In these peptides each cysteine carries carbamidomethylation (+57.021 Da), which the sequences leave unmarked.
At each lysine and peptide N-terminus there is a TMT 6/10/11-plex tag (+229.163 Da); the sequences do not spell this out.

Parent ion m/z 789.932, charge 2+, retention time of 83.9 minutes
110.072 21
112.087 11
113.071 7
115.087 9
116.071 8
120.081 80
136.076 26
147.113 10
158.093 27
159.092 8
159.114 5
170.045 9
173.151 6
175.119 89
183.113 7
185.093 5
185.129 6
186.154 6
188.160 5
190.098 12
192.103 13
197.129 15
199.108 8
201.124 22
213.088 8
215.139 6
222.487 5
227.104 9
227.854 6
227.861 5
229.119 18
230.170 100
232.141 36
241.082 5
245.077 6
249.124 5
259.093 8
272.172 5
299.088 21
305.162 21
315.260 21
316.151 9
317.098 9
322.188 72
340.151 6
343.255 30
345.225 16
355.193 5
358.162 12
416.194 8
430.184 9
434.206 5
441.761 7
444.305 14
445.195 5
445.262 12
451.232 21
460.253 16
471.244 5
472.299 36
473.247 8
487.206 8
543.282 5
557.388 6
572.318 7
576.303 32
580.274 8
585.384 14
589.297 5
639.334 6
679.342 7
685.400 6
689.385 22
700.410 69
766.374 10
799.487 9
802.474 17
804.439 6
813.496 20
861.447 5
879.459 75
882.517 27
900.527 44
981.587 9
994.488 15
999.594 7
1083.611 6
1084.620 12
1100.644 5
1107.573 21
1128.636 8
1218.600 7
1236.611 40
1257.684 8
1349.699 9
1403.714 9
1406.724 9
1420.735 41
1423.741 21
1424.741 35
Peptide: IEIDLSVEEFR
Estimated probability: 0.99
Other candidates: n/a
Mods: only the fixed ones; Monoisotopic mass: 1577.8504 Da; Cleavages seen: 10 of 10; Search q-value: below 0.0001; Source protein: GH04973p (Dmel\CG10194, Q9VIV6); Position in protein: 302-312; Species: Drosophila melanogaster; Measured neutral mass: 1577.849 Da; Order not fixed by the main ion series: none
Peak annotations: intact tag (230.170), y1 (175.119), immonium F (120.081), y7 (879.459), y2 (322.188), b4 (700.410), b6 (900.527), y10 (1236.611), b2 (472.299), b1 (343.255), b6-H2O (882.517), y1-NH3 (158.093), internal-LS (201.124), y9 (1107.573), y3 (451.232), y2-NH3 (305.162), a1 (315.260), b5 (813.496), internal-ID (229.119), y8 (994.488), a2 (444.305), b3 (585.384), internal-EID (358.162), immonium R-NH3 (112.087), y6 (766.374), internal-DLS (316.151), b7-H2O (981.587), b8 (1128.636), b9 (1257.684), y4 (580.274), internal-EE (259.093), b7 (999.594), internal-LS-H2O (183.113), y5 (679.342), y10-H2O (1218.600), internal-EID-H2O (340.151), a3 (557.388), y7-H2O (861.447), a8 (1100.644), y3-NH3 (434.206), internal-SVEE (445.195), internal-EE-H2O (241.082), internal-EIDL (471.244)

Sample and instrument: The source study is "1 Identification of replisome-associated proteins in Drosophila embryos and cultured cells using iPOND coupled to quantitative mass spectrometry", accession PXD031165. Organism(s): Drosophila melanogaster. The protease here was trypsin. Fragmentation was done with HCD.